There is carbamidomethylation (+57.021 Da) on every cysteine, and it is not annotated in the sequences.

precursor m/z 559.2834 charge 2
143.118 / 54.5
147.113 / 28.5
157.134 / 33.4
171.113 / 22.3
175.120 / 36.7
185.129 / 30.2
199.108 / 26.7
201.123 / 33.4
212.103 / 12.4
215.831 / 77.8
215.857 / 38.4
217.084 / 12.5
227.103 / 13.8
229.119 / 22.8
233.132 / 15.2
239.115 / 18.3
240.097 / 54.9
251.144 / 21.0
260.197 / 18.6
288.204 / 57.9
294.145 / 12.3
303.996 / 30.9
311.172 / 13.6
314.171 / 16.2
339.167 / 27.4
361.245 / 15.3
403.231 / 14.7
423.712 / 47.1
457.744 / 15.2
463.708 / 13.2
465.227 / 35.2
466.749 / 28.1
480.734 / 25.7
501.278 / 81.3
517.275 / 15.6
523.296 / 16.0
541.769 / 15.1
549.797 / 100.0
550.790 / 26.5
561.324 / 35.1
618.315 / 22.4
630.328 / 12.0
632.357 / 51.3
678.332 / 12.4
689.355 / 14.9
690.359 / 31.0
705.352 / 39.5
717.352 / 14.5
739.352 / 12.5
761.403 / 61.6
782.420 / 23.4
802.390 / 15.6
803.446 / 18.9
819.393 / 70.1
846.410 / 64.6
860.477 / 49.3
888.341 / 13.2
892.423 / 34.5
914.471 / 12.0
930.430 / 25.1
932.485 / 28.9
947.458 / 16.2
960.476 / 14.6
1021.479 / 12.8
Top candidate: GLQNSTNDLR [very strong, 99%]
PTMs: none; Chemical formula: C44H76N16O18; Calculated monoisotopic mass: 1116.5523 Da; Mass error: -0.1 ppm; Matched intensity: 22%; Cleavages seen: 8 of 9; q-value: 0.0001; Protein match: SRC kinase signaling inhibitor 1 (SRCIN1, F1N6S8); Measured neutral mass: 1116.552 Da; Order not fixed by the main ion series: G1-L2
Peak identities:
y1 +R 175.120
y2 +L 288.204
y3 +D 403.231
y4 +N 517.275
y5 +T 618.315
y6 +S 705.352
y7 +N 819.393
y8 +Q 947.458
b2 +GL 171.113
y8-17 930.430
y8-18(2+) 465.227
a2 143.118

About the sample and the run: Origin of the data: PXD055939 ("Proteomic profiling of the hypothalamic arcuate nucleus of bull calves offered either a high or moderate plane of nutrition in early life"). Material from Bos taurus was analysed. Conditions of this sample: material: hypothalamic arcuate nucleus. Protease: trypsin. Instrument: Q Exactive HF; fragmentation: HCD.